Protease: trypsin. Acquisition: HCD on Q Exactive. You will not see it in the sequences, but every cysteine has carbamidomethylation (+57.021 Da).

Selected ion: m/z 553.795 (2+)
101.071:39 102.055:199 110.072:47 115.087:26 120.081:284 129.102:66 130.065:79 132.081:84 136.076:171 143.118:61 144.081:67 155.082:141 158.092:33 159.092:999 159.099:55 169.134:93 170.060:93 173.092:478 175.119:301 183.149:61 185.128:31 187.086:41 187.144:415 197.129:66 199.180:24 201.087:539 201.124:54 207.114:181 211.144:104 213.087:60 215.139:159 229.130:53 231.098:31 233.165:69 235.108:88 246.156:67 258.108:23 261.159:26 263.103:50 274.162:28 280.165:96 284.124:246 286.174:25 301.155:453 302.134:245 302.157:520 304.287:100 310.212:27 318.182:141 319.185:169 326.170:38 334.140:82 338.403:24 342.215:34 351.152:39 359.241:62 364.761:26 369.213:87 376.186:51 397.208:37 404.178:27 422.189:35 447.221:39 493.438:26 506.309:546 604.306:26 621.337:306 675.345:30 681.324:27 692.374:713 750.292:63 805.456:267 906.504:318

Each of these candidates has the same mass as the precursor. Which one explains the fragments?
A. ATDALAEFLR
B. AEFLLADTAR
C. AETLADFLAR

Answer: C
Counting the matched b and y ions gives 3 for A, 4 for B and 10 for C.

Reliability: 0.99
Peak assignments:
- y1, 175.12
- y2, 246.16
- y3, 359.24
- y4, 506.31
- y5, 621.34
- y6, 692.37
- y7, 805.46
- y8, 906.50
- b2, 201.09
- b3, 302.13
- y1-NH3, 158.09
- y2-NH3, 229.13
- y3-NH3, 342.22
- y5-NH3, 604.31
- y6-NH3, 675.35
- b3-H2O, 284.12
- b4-H2O, 397.21
- a2, 173.09
- int. LA, 185.13
- int. TL-CO, 187.14
- int. TL-H2O, 197.13
- int. ET-H2O, 213.09
- int. TL, 215.14
- int. ET, 231.10
- int. FL-CO, 233.17
- int. DF-CO, 235.11
- int. FL, 261.16
- int. DF, 263.10
- int. TLA, 286.17
- int. ADF, 334.14
- int. DFL, 376.19
- int. LADF, 447.22
- Imm-E, 102.06
- Imm-F, 120.08